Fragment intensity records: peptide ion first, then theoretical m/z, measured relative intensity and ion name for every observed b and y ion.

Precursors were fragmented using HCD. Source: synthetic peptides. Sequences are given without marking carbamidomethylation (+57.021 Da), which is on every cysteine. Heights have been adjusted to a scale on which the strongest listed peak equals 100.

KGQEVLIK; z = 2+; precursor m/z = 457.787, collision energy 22
147.113=89 [y1]
186.124=4 [b2]
260.197=40 [y2]
314.182=3 [b3]
328.192=4 [b6²⁺]
373.281=11 [y3]
443.225=5 [b4]
472.349=10 [y4]
542.293=19 [b5]
601.392=6 [y5]
655.377=72 [b6]
729.451=11 [y6]
768.461=100 [b7]
786.472=95 [y7]

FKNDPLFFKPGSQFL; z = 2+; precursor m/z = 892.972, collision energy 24
276.171=38 [b2]
279.170=7 [y2]
390.214=12 [b3]
407.229=2 [y3]
505.241=100 [b4]
602.293=3 [b5]
640.856=4 [y11²⁺]
648.335=62 [y6]
689.861=3 [b12²⁺]
698.369=5 [y12²⁺]
715.377=18 [b6]
753.891=19 [b13²⁺]
776.430=27 [y7]
819.438=17 [y14²⁺]
827.425=37 [b14²⁺]
862.446=21 [b7]
923.499=28 [y8]
1009.514=20 [b8]
1070.567=20 [y9]
1137.609=26 [b9]
1183.651=5 [y10]
1234.662=2 [b10]
1280.704=81 [y11]
1378.715=5 [b12]
1395.731=11 [y12]
1506.774=3 [b13]
1509.774=20 [y13]

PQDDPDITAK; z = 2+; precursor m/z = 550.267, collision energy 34
147.113=27 [y1]
218.150=29 [y2]
226.119=54 [b2]
319.198=44 [y3]
322.684=8 [y6²⁺]
341.146=19 [b3]
380.198=2 [y7²⁺]
432.282=31 [y4]
437.711=1 [y8²⁺]
456.173=56 [b4]
501.741=4 [y9²⁺]
547.309=4 [y5]
644.361=100 [y6]
668.252=30 [b6]
759.388=17 [y7]
781.336=10 [b7]
874.415=63 [y8]
882.384=3 [b8]
953.421=2 [b9]
1002.474=26 [y9]

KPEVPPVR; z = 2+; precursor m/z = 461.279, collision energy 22
175.119=8 [y1]
226.155=25 [b2]
355.198=5 [b3]
397.232=100 [y7²⁺]
454.266=22 [b4]
468.293=42 [y4]
567.361=16 [y5]
696.404=38 [y6]
747.440=11 [b7]
793.457=81 [y7]